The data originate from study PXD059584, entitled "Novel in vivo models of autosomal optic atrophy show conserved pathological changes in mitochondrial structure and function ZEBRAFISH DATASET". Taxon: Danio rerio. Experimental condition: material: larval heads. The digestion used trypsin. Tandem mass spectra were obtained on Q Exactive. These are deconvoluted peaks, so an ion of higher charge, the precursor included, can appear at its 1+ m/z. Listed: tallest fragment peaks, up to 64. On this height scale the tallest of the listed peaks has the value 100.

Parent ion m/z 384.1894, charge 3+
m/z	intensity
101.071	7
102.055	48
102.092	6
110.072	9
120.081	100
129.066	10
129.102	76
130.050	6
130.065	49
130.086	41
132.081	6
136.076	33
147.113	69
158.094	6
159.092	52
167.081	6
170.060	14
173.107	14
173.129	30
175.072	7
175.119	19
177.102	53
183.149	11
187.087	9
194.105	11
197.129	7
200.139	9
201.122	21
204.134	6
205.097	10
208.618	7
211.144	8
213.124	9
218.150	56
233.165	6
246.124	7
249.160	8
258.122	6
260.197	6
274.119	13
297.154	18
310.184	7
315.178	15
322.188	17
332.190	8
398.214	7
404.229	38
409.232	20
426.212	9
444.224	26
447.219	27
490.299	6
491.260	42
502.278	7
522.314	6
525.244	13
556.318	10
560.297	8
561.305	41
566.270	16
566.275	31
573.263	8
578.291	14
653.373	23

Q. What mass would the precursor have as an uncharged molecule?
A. Multiplying (m/z − 1.00728) by 3 gives a neutral mass of 1149.546 Da.

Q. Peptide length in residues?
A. Peptide length = 9 residues.

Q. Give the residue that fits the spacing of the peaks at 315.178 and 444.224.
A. The spacing comes out at 129.046. That corresponds to glutamate (E), residue mass 129.043.

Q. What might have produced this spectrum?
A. KWEESSWAK
Probability: 0.99
Alternatives: none found

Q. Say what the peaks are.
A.
* 147.113 = y1
* 218.150 = y2
* 404.229 = y3
* 491.260 = y4
* 578.291 = y5
* 315.178 = b2
* 158.094 = b2++
* 444.224 = b3
* 573.263 = b4
* 129.102 = y1-H2O
* 130.086 = y1-NH3
* 200.139 = y2-H2O
* 201.122 = y2-NH3
* 194.105 = y3-NH3++
* 426.212 = b3-H2O
* 102.055 = E immonium
* 159.092 = W immonium

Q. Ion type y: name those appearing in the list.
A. y1, y2, y3, y4 and y5.

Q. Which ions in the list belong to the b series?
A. b2, b3 and b4.